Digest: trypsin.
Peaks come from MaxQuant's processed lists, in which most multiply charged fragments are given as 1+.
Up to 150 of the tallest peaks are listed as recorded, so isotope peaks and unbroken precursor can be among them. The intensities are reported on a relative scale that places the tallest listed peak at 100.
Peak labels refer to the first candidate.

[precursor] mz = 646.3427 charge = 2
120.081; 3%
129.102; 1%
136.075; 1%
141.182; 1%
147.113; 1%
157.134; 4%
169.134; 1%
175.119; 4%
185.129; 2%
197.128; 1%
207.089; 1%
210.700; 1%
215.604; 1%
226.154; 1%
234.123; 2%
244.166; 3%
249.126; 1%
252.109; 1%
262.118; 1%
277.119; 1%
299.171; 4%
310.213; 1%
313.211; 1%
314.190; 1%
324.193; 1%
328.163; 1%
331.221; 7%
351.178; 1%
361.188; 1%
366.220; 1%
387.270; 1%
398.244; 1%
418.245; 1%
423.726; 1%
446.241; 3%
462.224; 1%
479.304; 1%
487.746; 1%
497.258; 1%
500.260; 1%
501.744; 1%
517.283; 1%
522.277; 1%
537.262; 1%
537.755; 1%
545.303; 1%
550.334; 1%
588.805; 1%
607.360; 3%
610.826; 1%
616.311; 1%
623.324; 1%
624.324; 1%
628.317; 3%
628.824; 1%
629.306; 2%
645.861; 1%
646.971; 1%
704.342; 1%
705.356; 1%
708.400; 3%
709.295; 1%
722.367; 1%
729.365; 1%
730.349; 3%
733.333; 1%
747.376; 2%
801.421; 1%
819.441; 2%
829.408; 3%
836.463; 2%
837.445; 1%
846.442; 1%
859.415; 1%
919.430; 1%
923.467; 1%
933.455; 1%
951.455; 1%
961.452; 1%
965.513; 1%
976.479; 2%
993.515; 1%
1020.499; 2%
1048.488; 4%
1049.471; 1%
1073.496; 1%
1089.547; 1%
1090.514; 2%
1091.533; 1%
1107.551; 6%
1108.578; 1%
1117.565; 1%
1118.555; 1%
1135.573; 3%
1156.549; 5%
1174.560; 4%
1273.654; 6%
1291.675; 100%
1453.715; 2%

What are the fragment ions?
y1 +R (175.119), y2 +R (331.221), y4 +AD (517.283), y6 +TE (747.376), y7^2 +V (423.726), y8 +F (993.515), y8^2 (497.258), y9 +N (1107.551), y10^2 +I (610.826), b2 +AI (185.129), b3 +N (299.171), b4 +F (446.241), b8 (846.442), b10 +DR (1117.565), y2-18 (313.211), y2-17 (314.190), y4-17 (500.260), y5-18 (628.317), y5-17 (629.306), y6-18 (729.365), y6-17 (730.349), y8-17 (976.479), y9-18 (1089.547), b8-17 (829.408), a2 (157.134), a4 (418.245), precursor (1291.675), internal-NFV (361.188), immonium F (120.081)

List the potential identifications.
AINFVTEADRR
Estimated probability: 99%

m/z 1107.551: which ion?
m/z 1107.551 is due to y9, that is, the last 9 residues (NFVTEADRR), charge 1+.

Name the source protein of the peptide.
Eukaryotic initiation factor 4A (LOC118273207, A0A2H1WDX4, Spodoptera frugiperda), residues 387 to 397; the same sequence is also encoded elsewhere (other genes: 2).

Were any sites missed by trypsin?
Number missed: 1, directly after R10.

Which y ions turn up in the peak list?
y1, y2, y4, y6, y7, y8, y9 and y10.